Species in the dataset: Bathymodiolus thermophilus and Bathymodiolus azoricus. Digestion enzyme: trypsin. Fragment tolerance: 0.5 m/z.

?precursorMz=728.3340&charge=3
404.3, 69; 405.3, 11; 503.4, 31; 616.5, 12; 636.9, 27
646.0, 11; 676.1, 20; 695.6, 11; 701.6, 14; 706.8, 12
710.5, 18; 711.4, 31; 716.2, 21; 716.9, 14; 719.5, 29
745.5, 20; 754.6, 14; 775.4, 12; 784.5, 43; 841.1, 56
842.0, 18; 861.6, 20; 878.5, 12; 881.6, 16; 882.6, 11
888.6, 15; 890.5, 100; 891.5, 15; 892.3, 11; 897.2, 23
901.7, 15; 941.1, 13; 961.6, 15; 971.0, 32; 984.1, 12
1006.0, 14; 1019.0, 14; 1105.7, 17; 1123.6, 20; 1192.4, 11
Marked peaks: b17++ = 890.5 | y3 = 404.3 | b16++ = 841.1 | b15++ = 784.5 | y4 = 503.4 | y16++ = 897.2 | y15++ = 861.6 | y6-H2O or y13-H2O++ = 745.5 | b17-H2O++ = 881.6 | y17-H2O++ = 961.6 | y13++ = 754.6 | y18++ = 1006.0 | b18++ = 941.1 | y5 = 616.5 | b15-H2O++ = 775.4 | y7 = 878.5 | y3 13C = 405.3 | b12 = 1192.4
Rank 1: TAAFADVDNDGDLDM(ox)LVTQR
Confidence: probable
Monoisotopic mass: 2181.9848 Da; Bond coverage: 10 of 19; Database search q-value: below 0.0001; Neutral mass: 2181.980 Da